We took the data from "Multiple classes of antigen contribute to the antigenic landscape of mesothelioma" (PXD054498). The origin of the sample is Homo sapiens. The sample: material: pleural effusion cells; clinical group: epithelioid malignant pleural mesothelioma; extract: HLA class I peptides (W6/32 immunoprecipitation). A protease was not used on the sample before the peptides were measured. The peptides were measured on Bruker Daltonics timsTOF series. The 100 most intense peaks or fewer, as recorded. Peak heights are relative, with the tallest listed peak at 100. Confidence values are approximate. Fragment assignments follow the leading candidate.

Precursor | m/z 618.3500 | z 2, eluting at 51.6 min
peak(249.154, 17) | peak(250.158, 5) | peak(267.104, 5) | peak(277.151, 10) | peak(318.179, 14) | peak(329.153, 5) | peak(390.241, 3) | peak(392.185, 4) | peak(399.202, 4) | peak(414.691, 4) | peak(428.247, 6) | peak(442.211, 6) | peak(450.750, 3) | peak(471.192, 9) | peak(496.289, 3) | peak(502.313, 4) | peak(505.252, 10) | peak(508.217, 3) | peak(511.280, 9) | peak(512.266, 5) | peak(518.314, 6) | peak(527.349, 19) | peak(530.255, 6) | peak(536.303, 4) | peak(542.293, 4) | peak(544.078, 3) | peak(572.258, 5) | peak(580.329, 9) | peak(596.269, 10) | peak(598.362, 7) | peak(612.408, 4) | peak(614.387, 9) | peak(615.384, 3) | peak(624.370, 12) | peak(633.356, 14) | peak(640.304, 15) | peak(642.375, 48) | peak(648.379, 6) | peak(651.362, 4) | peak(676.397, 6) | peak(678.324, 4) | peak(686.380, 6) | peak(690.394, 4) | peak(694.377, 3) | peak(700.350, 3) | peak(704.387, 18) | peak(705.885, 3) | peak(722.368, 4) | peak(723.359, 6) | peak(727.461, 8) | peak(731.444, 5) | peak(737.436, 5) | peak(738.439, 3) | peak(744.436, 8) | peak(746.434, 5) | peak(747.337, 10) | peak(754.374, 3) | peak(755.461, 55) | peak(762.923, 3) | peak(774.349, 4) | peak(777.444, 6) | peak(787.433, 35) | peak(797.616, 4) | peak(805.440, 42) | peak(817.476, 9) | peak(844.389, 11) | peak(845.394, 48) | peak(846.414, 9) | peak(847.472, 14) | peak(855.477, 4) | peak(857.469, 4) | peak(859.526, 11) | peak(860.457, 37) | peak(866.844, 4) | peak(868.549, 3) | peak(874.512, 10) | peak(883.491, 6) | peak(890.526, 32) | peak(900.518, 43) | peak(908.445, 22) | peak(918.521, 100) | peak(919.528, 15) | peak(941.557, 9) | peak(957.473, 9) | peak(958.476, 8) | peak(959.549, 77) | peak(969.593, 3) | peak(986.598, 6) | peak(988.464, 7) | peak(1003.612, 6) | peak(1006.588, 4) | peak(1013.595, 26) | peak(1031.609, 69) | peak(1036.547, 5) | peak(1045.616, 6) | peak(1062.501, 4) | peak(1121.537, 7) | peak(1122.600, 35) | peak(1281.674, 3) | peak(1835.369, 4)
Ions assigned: 318.179 y2 +IW; 731.444 y6; 959.549 y8 +LD; 1122.600 y9 +Y; 277.151 b2 +LY; 390.241 b3 +L; 505.252 b4 +D; 633.356 b5 +K; 704.387 b6 +A; 805.440 b7 +T; 918.521 b8 +L; 1031.609 b9 +I; 941.557 y8-H2O; 686.380 b6-H2O; 787.433 b7-H2O; 900.518 b8-H2O; 450.750 b8-H2O(2+); 1013.595 b9-H2O; 249.154 a2; 676.397 a6; 777.444 a7; 890.526 a8; 1003.612 a9; 392.185 internal YLD; 428.247 internal LDKA; 250.158 a2 iso1; 919.528 b8 iso1
Likeliest peptide: LYLDKATLIW - very strong, 99%
Mods: none; Formula: C61H94N12O15; Backbone bonds with an ion: 9 of 9; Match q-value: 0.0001; Source protein: NTF2-related export protein 2 (NXT2, Q9NPJ8); Protein positions: 39-48; Organism: Homo sapiens
Further peaks fit a co-eluting peptide: IYLPYLHEW (2+), giving 471.192 y3; 747.337 y5; 844.389 y6; 957.473 y7